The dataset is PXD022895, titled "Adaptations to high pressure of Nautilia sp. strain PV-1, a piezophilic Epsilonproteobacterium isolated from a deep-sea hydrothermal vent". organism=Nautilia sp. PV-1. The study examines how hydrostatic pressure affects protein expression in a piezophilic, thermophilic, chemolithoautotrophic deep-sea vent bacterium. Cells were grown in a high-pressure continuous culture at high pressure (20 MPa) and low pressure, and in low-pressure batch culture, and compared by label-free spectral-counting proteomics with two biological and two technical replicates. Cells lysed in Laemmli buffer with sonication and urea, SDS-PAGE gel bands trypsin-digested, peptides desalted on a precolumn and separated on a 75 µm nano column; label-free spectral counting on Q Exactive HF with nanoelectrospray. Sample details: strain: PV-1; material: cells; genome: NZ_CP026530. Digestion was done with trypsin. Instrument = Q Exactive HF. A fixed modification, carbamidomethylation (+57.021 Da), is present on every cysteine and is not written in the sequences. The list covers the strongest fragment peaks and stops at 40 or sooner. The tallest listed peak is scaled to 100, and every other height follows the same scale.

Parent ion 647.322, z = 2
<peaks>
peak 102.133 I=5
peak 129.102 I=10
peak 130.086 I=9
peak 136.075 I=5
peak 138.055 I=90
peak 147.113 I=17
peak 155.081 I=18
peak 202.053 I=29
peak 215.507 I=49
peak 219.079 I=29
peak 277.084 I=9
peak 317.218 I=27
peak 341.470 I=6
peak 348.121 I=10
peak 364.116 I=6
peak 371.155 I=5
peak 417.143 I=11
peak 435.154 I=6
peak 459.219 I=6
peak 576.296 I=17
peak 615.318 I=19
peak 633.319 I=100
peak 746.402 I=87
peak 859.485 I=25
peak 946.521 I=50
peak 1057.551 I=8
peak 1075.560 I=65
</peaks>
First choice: AM[Oxidation]ESLLGGSDGIK (high, 99%)
Modified residues: oxidation on M2
Bonds covered: 8 of 12
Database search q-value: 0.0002
Source protein: Phosphoribosylformylglycinamidine synthase subunit PurQ (purQ, B9L8V3)
Protein positions: 203-215
Measured neutral mass: 1292.629 Da
Marked peaks: y1-H2O = 129.102, y1-NH3 = 130.086, y1 = 147.113, b2-CH4SO = 155.081, b2 = 219.079, internal-M[Oxidation]E = 277.084, y3 = 317.218, b3 = 348.121, internal-M[Oxidation]ES = 364.116, b4-CH4SO = 371.155, b4-H2O = 417.143, b4 = 435.154, y6 = 576.296, parent-CH4SO++ = 615.318, y7 = 633.319, y8 = 746.402, y9 = 859.485, y10 = 946.521, y11-H2O = 1057.551, y11 = 1075.560